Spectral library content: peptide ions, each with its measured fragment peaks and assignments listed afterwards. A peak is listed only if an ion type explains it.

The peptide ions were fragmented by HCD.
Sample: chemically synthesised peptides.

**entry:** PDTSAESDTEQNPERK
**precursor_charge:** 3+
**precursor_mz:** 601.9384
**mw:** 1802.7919
129.102 | 60 y1-H2O
147.113 | 63 y1
159.077 | 75 int. SA
171.077 | 91 int. TS-H2O
185.092 | 435 a2
189.087 | 101 int. TS
199.071 | 86 int. DT-H2O
201.087 | 82 int. AE
213.087 | 660 b2
217.081 | 90 int. DT
231.098 | 76 int. TE
265.159 | 147 y4^2+
286.104 | 183 int. DTS-H2O
288.119 | 87 int. SAE
296.122 | 65 b3-H2O
303.214 | 237 y2
304.115 | 69 int. DTS
314.135 | 249 b3
375.151 | 60 int. DTSA
377.206 | 71 y6-H2O^2+
377.696 | 104 y6-NH3^2+
383.157 | 72 b4-H2O
401.165 | 64 b4
454.194 | 110 b5-H2O
472.207 | 114 b5
501.254 | 157 y8^2+
512.283 | 59 y4-NH3
529.310 | 999 y4
583.236 | 60 b6-H2O
595.935 | 110 p-H2O^3+
626.327 | 152 y5-NH3
643.352 | 630 y5
657.799 | 83 y11-H2O^2+
666.805 | 178 y11^2+
688.275 | 65 b7
702.328 | 263 y12^2+
736.839 | 65 y13-H2O^2+
737.343 | 108 y13-H2O^2+ M+1
745.840 | 352 y13^2+
754.385 | 234 y6-NH3
771.412 | 471 y6
785.294 | 98 b8-H2O
787.363 | 89 y14-H2O^2+
787.852 | 75 y14-NH3^2+
796.365 | 397 y14^2+
803.307 | 232 b8
844.873 | 113 y15-H2O^2+
845.370 | 132 y15-NH3^2+
853.878 | 382 y15^2+
883.435 | 62 y7-NH3
886.344 | 109 b9-H2O
900.456 | 215 y7
1001.503 | 245 y8
1116.529 | 139 y9
1186.536 | 63 y10-NH3
1203.562 | 272 y10
1332.607 | 115 y11
1403.642 | 59 y12
Chance of being right: 0.99

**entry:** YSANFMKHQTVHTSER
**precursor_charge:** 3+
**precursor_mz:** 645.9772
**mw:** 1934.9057
101.071 | 65 imm Q
102.055 | 112 imm E
110.072 | 372 imm H
120.081 | 194 imm F
136.076 | 999 imm Y
158.093 | 58 y1-NH3
159.076 | 88 int. SA
175.119 | 368 y1
186.087 | 108 int. AN
223.108 | 281 a2
233.092 | 159 b2-H2O
234.122 | 74 int. NF-CO
239.114 | 70 int. HT
251.102 | 66 b2
262.118 | 59 int. NF
266.124 | 53 int. HQ
273.120 | 80 int. SAN
315.157 | 107 y5^2+
391.194 | 86 y3
419.161 | 63 b4-NH3
492.241 | 103 y4
547.771 | 113 y9^2+
629.300 | 273 y5
640.306 | 53 p-NH3^3+
728.369 | 113 y6
939.462 | 60 y8-H2O
957.473 | 166 y8
1094.532 | 257 y9
Chance of being right: 0.99

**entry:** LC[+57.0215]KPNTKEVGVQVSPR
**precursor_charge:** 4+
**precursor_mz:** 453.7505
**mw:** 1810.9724
175.119 | 108 y1
180.106 | 45 y3^2+
246.127 | 46 a2
255.145 | 82 y2-NH3
272.172 | 266 y2
274.122 | 252 b2
284.664 | 200 y5-H2O^2+
289.133 | 94 int. C[+57.0215]K
293.670 | 34 y5^2+
359.204 | 682 y3
402.217 | 44 b3
409.557 | 30 b11^3+
440.262 | 38 y4-H2O
441.247 | 31 y4-NH3
449.495 | 33 p-NH3^4+
449.747 | 34 p-NH3^4+ M+1
458.272 | 999 y4
477.250 | 39 b8-H2O^2+
486.248 | 43 b8^2+
535.788 | 75 b9^2+
541.305 | 31 y10-NH3^2+
555.294 | 48 b10-H2O^2+
564.298 | 261 b10^2+
566.971 | 52 y15^3+
569.304 | 450 y5-NH3
586.331 | 326 y5
604.826 | 32 b11-H2O^2+
613.832 | 271 b11^2+
668.860 | 34 b12-H2O^2+
669.352 | 63 b12-NH3^2+
677.861 | 110 b12^2+
697.376 | 62 y13-NH3^2+
705.887 | 42 y13^2+
725.396 | 31 y7-NH3
Chance of being right: 0.99

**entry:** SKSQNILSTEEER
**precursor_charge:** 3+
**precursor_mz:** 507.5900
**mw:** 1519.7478
175.119 | 17 y1
189.087 | 21 int. ST
201.124 | 14 int. LS
216.134 | 46 b2
273.138 | 53 b5^2+
304.161 | 36 y2
321.166 | 71 b6-NH3^2+
323.146 | 21 y5-H2O^2+
329.680 | 398 b6^2+
332.151 | 81 y5^2+
366.662 | 56 y6-H2O^2+
375.667 | 153 y6^2+
377.216 | 24 b7-H2O^2+
377.709 | 77 b7-NH3^2+
386.222 | 218 b7^2+
414.198 | 38 b4-NH3
420.733 | 24 b8-H2O^2+
421.227 | 32 b8-NH3^2+
423.203 | 18 y7-H2O^2+
429.738 | 73 b8^2+
431.225 | 18 b4
432.209 | 82 y7^2+
433.204 | 123 y3
443.224 | 29 int. SQNI
471.257 | 34 b9-H2O^2+
501.587 | 370 p-H2O^3+
528.242 | 44 b5-NH3
545.268 | 242 b5
562.247 | 178 y4
640.342 | 21 b6-H2O
641.327 | 56 b6-NH3
658.352 | 613 b6
663.295 | 239 y5
732.314 | 40 y6-H2O
750.326 | 999 y6
754.411 | 18 b7-NH3
771.436 | 128 b7
840.455 | 16 b8-H2O
845.404 | 18 y7-H2O
858.467 | 38 b8
863.411 | 267 y7
Chance of being right: 0.99